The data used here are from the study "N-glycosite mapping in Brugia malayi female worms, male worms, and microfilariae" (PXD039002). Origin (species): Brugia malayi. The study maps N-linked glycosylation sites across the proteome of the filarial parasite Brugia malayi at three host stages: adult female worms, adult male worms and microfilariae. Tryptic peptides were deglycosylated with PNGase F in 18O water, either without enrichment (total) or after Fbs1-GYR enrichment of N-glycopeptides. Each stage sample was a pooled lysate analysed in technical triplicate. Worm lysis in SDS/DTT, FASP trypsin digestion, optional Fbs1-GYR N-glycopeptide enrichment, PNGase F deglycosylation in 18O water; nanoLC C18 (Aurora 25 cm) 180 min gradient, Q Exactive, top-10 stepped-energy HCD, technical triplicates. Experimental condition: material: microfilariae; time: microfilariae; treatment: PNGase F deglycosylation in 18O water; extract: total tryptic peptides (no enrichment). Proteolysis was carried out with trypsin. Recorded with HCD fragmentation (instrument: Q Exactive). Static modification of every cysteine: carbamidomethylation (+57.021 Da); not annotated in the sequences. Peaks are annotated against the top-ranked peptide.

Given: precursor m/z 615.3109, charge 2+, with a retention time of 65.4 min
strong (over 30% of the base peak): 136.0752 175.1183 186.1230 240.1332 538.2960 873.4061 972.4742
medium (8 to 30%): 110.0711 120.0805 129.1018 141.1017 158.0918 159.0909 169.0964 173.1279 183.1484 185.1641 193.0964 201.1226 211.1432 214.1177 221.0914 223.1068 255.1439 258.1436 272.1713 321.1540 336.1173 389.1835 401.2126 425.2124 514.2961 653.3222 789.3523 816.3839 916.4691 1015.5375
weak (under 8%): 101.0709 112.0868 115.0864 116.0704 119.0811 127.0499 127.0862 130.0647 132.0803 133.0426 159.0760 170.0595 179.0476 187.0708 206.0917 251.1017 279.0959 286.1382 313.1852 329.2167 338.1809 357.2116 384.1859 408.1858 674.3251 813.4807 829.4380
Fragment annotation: 175.1183 = y1; 338.1809 = y2; 425.2124 = y3; 538.2960 = y4; 653.3222 = y5; 816.3839 = y6; 873.4061 = y7; 972.4742 = y8; 258.1436 = b3; 357.2116 = b4; 158.0918 = y1-NH3; 321.1540 = y2-NH3; 408.1858 = y3-NH3; 127.0499 = b2-H2O; 240.1332 = b3-H2O; 329.2167 = a4; 173.1279 = SI-CO internal; 193.0964 = GY-CO internal; 201.1226 = SI internal; 221.0914 = GY internal; 223.1068 = SY-CO internal; 251.1017 = SY internal; 279.0959 = YD internal; 336.1173 = GYD internal; 112.0868 = immonium R-NH3; 136.0752 = immonium Y
Putative peptide: GSIVGYDISYR
Probability correct: 0.99
PTMs: none
Chemical formula: C55H84N14O18
Precursor mass error: -1.3 ppm
Intensity explained: 58%
Cleavages seen: 8 of 10
Protein match: Fibronectin type III domain containing protein (Bm4801, A0A4E9F3V9)
Species: Brugia malayi